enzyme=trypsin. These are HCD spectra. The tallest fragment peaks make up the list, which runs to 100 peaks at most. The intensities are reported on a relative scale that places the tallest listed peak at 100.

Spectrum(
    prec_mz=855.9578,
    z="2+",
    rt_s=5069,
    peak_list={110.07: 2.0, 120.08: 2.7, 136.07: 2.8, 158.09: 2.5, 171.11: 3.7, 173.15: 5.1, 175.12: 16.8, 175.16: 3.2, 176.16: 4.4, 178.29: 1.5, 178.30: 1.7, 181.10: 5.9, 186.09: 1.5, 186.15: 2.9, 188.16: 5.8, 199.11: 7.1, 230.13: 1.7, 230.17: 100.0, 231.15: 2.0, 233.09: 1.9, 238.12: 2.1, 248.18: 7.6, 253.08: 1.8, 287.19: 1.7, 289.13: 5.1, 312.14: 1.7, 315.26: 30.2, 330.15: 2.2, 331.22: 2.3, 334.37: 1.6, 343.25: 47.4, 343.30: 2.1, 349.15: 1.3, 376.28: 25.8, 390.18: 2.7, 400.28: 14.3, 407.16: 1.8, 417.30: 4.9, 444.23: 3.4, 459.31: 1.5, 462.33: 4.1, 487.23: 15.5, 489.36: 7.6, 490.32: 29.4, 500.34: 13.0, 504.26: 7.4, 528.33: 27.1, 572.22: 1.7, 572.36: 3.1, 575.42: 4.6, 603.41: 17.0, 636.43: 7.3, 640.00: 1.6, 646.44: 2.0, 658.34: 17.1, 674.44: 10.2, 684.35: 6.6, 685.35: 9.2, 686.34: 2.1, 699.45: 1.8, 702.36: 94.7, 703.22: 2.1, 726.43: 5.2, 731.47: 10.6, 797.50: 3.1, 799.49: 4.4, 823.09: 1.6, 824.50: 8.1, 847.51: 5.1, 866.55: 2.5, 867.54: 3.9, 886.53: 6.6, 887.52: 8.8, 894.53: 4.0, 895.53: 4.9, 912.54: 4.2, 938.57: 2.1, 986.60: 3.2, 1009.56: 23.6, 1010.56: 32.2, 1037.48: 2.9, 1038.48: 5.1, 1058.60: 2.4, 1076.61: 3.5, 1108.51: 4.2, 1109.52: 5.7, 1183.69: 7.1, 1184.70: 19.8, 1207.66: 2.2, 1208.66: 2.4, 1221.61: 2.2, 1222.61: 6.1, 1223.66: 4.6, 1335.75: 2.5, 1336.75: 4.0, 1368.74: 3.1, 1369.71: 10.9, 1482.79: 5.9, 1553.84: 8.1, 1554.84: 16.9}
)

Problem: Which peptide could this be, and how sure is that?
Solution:
#1 (+229.16)-LFLAGYDPTPTMR [99%]

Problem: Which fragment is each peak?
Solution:
  120.08 imm F
  136.07 imm Y
  158.09 y1-NH3
  171.11 internal PT-CO
  175.12 y1
  181.10 internal PT-H2O
  199.11 internal PT
  230.17 tag ion
  233.09 internal TM
  289.13 y2-NH3
  312.14 internal PTM-H2O
  315.26 a1
  330.15 internal PTM
  343.25 b1
  390.18 y3-NH3
  407.16 internal AGYD
  462.33 a2
  487.23 y4-NH3
  490.32 b2
  504.26 y4
  575.42 a3
  603.41 b3
  674.44 b4
  684.35 y6-H2O
  702.36 y6
  731.47 b5
  894.53 b6
  1009.56 b7
  1037.48 y9
  1108.51 y10
  1109.52 y10 13C
  1207.66 b9
  1208.66 b9 13C

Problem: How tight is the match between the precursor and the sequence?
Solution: The error is -0.2 ppm, given a calculated m/z of 855.9580.

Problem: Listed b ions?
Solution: b1, b2, b3, b4, b5, b6, b7 and b9.